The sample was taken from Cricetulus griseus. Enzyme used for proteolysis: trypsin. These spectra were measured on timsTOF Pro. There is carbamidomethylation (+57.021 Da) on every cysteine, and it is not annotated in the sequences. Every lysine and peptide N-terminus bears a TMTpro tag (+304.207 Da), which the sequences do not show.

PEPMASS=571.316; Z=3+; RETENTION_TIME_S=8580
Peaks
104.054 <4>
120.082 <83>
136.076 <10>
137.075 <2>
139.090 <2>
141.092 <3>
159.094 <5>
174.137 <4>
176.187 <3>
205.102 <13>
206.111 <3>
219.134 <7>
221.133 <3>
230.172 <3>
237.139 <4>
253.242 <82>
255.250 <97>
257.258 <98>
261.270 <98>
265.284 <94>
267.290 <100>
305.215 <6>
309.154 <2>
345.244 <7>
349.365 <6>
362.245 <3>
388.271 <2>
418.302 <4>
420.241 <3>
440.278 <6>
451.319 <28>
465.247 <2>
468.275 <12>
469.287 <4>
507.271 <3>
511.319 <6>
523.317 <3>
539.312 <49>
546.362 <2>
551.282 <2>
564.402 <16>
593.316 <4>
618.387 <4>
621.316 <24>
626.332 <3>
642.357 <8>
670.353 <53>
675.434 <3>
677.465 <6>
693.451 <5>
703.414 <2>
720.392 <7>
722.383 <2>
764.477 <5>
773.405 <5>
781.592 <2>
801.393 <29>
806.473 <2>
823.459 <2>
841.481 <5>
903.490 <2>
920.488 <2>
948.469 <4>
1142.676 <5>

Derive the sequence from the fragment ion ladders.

In neutral form, the 3+ precursor at m/z 571.316 has a mass of 1710.926 Da.

From the C-terminus, the y series, with water plus one proton (19.018) as its origin:
y1 451.319: +432.301 = K(+304.21)
y2 564.402: +113.083 = L/I
y3 693.451: +129.049 = E
y4 764.477: +71.026 = A
The last y ion falls 947.46 short of MH+, which corresponds to a stretch that the mass alone does not identify

For the b series, read from the N-terminus and start from a proton (1.007):
b1 468.275: +467.268 = Y with the terminal +304.21
b2 539.312: +71.037 = A
b3 670.353: +131.041 = M
b4 801.393: +131.040 = M
b5 948.469: +147.076 = F

YAMMFAELK is the matched peptide, and its calculated mass is 1710.933 Da. The masses do not tell L from I, so that choice is not read from the ladders.

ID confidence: very high, 99%
Annotation: {"imm M": 104.054, "imm F": 120.082, "imm Y": 136.076, "tag ion": 305.215, "a_1+": 440.278, "y_1+": 451.319, "b_1+": 468.275, "a_2+": 511.319, "b_2+": 539.312, "y_2+": 564.402, "a_3+": 642.357, "b_3+": 670.353, "y_3-H2O+": 675.434, "y_3+": 693.451, "y_4+": 764.477, "b_4+": 801.393, "b_5+": 948.469}